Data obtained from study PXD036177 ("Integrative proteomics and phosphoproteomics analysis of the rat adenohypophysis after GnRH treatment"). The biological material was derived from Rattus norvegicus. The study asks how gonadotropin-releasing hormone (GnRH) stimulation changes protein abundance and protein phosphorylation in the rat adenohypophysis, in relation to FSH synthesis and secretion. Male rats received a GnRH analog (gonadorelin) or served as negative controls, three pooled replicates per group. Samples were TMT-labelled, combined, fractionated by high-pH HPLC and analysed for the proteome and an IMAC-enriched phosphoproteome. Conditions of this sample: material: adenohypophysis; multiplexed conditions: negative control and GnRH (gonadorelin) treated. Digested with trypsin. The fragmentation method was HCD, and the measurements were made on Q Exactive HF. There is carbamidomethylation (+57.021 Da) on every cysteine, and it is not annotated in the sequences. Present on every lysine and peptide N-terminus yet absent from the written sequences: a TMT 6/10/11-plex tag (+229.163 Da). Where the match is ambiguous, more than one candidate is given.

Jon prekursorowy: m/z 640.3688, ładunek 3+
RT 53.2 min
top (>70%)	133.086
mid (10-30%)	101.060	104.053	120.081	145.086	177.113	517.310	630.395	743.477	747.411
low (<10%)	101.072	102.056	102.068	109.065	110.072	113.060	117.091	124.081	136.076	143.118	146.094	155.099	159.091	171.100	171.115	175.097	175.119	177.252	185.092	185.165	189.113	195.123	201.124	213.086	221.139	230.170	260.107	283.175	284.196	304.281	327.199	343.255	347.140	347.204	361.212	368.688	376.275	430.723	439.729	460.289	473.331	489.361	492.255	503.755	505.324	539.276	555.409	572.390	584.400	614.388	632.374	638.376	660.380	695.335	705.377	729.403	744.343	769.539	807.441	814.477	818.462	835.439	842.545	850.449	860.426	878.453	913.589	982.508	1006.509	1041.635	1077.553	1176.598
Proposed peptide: LSTESMQAVILGLTAR, 99%
PTMs: only the fixed ones
Formula: C80[13C]4H148N21[15N]O26S
Calculated monoisotopic mass: 1918.0760 Da
Error: +4.4 ppm
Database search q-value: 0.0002
Source protein: Leucine-rich repeat-containing protein 14 (Lrrc14, Q569B5)
Location: 80-95
Measured neutral mass: 1918.085 Da
Order not shown by the fragments: S2-E4, T14-A15
Labelled peaks: Imm-Q (101.07), Imm-E (102.06), Imm-M (104.05), y1 (175.12), intact tag (230.17), int(AVI) (284.20), b1 (343.26), int(SMQ) (347.14), y3 (347.20), y4 (460.29), y5 (517.31), y6 (630.40), b4 (660.38), b5-H2O (729.40), y7 (743.48), b5 (747.41), y8 (842.55), b6 (878.45), y9 (913.59), b7 (1006.51), y10 (1041.64), b8 (1077.55)